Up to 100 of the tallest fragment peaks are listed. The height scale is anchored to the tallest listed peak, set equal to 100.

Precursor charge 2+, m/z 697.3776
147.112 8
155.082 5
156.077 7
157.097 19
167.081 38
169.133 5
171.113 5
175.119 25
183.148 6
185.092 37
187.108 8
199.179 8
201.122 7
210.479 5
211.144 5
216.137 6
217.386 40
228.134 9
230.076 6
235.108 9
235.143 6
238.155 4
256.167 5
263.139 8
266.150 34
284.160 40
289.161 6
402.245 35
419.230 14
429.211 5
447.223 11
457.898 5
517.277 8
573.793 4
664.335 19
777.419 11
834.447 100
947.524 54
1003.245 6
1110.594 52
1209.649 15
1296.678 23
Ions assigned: 175.119 -> y1, 289.161 -> y2, 402.245 -> y3, 517.277 -> y4, 664.335 -> y5, 777.419 -> y6, 834.447 -> y7, 947.524 -> y8, 1110.594 -> y9, 1209.649 -> y10, 1296.678 -> y11, 185.092 -> b2, 284.160 -> b3, 447.223 -> b4, 167.081 -> b2-H2O, 266.150 -> b3-H2O, 429.211 -> b4-H2O, 157.097 -> a2, 256.167 -> a3, 419.230 -> a4, 171.113 -> int. LG, 187.108 -> int. SV, 228.134 -> int. IN, 235.143 -> int. VY-CO, 263.139 -> int. VY
Call: PSVYLGLFDINR
Est. probability: 99%
Chemical formula: C65H100N16O18
Monoisotopic mass: 1392.7402 Da
Precursor mass error: +0.4 ppm
Intensity explained: 81%
From protein: Protein ELYS (AHCTF1, Q8WYP5)
Residues: 395-406
Stretches of unproven order: none

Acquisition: The sample was taken from Homo sapiens. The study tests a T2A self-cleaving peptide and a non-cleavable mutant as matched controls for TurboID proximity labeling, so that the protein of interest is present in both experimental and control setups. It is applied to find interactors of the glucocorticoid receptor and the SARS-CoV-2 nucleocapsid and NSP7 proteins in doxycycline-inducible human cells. Sample details: material: cells; extract: streptavidin pull-down of biotinylated proteins. The protein sample was treated with trypsin for digestion. Mass spectrometer used: Q Exactive HF. Processing: isotope clusters collapsed and converted to charge 1; other peaks left as measured.